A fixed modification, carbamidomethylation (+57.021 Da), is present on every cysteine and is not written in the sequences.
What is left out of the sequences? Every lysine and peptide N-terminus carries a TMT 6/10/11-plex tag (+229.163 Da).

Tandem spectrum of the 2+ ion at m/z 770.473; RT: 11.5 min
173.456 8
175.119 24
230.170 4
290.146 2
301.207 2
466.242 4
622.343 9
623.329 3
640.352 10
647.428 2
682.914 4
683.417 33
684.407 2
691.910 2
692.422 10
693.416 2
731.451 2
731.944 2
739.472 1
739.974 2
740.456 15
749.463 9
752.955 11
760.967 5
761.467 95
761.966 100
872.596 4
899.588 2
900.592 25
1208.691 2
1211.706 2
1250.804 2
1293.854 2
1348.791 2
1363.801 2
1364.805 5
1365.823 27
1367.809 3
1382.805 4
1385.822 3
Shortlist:
1) ALKEPPRDR: 95%
Modifications: only the fixed ones
Elemental formula: C62[13C]8H120N18[15N]2O18
Calculated monoisotopic mass: 1538.9299 Da
Share of listed intensity explained: 77%
Bonds covered: 4 of 8
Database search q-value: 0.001
Organism: Homo sapiens
Residues whose order the peaks leave open: L2-E4, P5-R7
What each peak is:
761.966 precursor-NH3^2+
761.467 precursor-H2O^2+
683.417 b8^2+
1365.823 b8
900.592 b4
175.119 y1
640.352 y5
622.343 y5-H2O
230.170 whole tag
872.596 a4
466.242 int PPRD
623.329 y5-NH3
290.146 y2
301.207 b1
1348.791 b8-NH3
1250.804 b7

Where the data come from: The sample was sourced from Homo sapiens. Sample details: material: sperm from semen; clinical group: normal. The protein sample was treated with trypsin for digestion. Instrument and fragmentation method: Orbitrap Fusion, HCD.